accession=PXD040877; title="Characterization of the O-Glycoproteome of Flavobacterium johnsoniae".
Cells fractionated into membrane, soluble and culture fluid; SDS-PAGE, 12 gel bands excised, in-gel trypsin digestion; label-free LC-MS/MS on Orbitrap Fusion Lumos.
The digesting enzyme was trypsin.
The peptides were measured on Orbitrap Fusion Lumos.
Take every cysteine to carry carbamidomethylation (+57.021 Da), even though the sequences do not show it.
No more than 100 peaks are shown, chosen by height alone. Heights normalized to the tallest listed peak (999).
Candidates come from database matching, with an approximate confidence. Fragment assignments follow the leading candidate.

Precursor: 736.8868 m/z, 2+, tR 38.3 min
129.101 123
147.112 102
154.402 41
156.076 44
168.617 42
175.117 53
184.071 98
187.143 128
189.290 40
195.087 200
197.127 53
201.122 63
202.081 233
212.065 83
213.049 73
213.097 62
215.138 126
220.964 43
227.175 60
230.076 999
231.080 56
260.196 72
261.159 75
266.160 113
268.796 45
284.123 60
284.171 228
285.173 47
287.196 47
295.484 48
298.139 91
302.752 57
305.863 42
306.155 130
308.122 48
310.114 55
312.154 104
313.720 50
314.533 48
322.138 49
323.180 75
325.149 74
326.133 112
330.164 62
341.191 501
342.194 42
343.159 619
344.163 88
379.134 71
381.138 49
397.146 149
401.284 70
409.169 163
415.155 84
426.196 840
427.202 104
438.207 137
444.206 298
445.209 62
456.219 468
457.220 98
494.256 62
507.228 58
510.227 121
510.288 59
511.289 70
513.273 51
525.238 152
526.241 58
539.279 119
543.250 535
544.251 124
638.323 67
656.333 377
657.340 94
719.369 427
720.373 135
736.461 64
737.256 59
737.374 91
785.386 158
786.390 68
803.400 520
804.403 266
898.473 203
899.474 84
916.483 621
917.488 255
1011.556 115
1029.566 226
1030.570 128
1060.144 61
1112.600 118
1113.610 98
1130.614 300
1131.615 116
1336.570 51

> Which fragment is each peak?
129.101 y1-H2O, 147.112 y1, 187.143 int. LT-CO, 195.087 int. GH, 197.127 int. LT-H2O, 201.122 int. LS, 202.081 a2, 212.065 b2-H2O, 213.049 b2-NH3, 215.138 int. LT, 227.175 int. II, 230.076 b2, 231.080 b2 iso1, 261.159 int. IF, 266.160 y2-H2O, 284.171 y2, 285.173 y2 iso1, 310.114 int. N(deam)GH, 312.154 int. DLT-H2O, 323.180 y3-H2O, 325.149 b3-H2O, 326.133 b3-NH3, 330.164 int. DLT, 341.191 y3, 342.194 y3 iso1, 343.159 b3, 344.163 b3 iso1, 397.146 int. SN(deam)GH, 426.196 b4-H2O, 427.202 b4-H2O iso1, 438.207 y4-H2O, 444.206 b4, 445.209 b4 iso1, 456.219 y4, 457.220 y4 iso1, 525.238 y5-H2O, 526.241 y5-H2O iso1, 539.279 b5-H2O, 543.250 y5, 544.251 y5 iso1, 638.323 y6-H2O, 656.333 y6, 657.340 y6 iso1, 785.386 y7-H2O, 786.390 y7-H2O iso1, 803.400 y7, 804.403 y7 iso1, 898.473 y8-H2O, 899.474 y8-H2O iso1, 916.483 y8, 917.488 y8 iso1, 1011.556 y9-H2O, 1029.566 y9, 1030.570 y9 iso1, 1112.600 y10-H2O, 1113.610 y10-H2O iso1, 1130.614 y10, 1131.615 y10 iso1

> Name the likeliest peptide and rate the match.
NDLTIIFLSN(deam)GHK (confident)

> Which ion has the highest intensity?
mz=230.076; ion=b2; description=the first 2 residues (ND), charge 1+